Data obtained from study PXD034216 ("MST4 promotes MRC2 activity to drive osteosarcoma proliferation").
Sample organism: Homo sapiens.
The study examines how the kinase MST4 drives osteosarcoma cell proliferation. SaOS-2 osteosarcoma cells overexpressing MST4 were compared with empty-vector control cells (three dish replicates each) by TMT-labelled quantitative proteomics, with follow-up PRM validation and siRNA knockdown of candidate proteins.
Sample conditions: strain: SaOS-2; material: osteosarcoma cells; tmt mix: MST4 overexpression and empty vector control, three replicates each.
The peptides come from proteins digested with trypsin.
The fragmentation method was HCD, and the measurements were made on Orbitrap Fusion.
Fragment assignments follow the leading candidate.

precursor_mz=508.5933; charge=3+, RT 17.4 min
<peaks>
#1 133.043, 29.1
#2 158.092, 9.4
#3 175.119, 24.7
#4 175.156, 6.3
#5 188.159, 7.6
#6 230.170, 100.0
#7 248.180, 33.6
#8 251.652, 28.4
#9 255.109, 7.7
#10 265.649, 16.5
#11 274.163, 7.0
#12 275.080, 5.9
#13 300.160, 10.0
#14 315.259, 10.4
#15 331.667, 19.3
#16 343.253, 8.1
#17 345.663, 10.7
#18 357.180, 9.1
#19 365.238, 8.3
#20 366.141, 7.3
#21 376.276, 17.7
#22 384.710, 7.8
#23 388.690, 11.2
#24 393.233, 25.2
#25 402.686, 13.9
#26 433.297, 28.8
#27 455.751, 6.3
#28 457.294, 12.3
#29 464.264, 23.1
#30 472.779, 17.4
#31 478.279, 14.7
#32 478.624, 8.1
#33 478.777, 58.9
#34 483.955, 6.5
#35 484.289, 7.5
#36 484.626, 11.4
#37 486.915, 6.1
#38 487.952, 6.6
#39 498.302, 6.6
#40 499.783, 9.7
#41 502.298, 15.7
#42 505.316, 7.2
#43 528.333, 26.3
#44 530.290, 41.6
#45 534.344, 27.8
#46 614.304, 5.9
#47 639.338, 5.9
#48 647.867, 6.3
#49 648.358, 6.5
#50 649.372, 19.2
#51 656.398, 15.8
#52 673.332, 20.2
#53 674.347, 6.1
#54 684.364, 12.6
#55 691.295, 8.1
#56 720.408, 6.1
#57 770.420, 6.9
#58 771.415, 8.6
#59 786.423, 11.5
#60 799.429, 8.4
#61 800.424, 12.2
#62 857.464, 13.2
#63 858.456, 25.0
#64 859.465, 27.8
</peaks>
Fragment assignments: 230.170 = intact tag, 530.290 = b2+, 133.043 = imm C(cam), 433.297 = y2+, 534.344 = y3+, 393.233 = b1+, 649.372 = y4+, 376.276 = y1+, 265.649 = b2++, 502.298 = a2+, 402.686 = b4++, 345.663 = b3++, 365.238 = a1+, 720.408 = y5+
Proposed peptides:
  (tmt)-YHC(cam)NADTGK(tmt) [99%]
PTMs: a TMT 6/10/11-plex tag on the N-terminus, carbamidomethylation on C3 and a TMT 6/10/11-plex tag on K9
Molecular formula: C59[13C]8H104N16[15N]2O20S
Share of listed intensity explained: 36%
Bonds covered: 8 of 8
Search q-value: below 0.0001
Protein: Kinetochore-associated protein 1 (KNTC1, P50748)
Taxon: Homo sapiens